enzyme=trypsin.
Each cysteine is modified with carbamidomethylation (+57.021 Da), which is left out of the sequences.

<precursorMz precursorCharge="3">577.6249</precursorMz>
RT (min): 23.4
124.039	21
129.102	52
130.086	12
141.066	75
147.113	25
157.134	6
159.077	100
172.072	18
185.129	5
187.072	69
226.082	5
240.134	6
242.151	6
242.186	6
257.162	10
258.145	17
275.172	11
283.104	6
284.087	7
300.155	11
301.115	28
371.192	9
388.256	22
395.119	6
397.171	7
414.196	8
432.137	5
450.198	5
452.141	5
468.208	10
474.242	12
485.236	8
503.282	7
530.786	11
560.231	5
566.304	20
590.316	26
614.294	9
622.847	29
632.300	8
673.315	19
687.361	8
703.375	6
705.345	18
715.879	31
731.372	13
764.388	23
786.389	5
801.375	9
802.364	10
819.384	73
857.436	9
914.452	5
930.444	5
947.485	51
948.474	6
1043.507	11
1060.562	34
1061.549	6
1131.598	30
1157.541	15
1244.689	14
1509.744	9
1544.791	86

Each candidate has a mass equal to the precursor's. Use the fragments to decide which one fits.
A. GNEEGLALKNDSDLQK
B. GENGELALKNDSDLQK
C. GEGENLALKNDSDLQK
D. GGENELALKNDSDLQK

B, which is GENGELALKNDSDLQK. Match counts for b and y ions: 18 for A, 20 for B, 17 for C and 16 for D.

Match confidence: 0.99
Fragment assignments:
mz,ion
129.102,y1-H2O
130.086,y1-NH3
147.113,y1
157.134,int LA-CO
159.077,a2
172.072,int NG
185.129,int LA
187.072,b2
242.151,int LQ
242.186,int LK
257.162,y2-H2O
258.145,y2-NH3
275.172,y2
283.104,b3-H2O
284.087,b3-NH3
300.155,int GEL
301.115,b3
371.192,int GELA
388.256,y3
414.196,int NGEL
432.137,int NDSD
474.242,y8 2+
503.282,y4
530.786,y9 2+
566.304,y10 2+
590.316,y5
622.847,y11 2+
687.361,y12 2+
705.345,y6
715.879,y13 2+
764.388,y14-NH3 2+
801.375,y7-H2O
802.364,y7-NH3
819.384,y7
930.444,y8-NH3
947.485,y8
1060.562,y9
1131.598,y10
1244.689,y11
1544.791,y14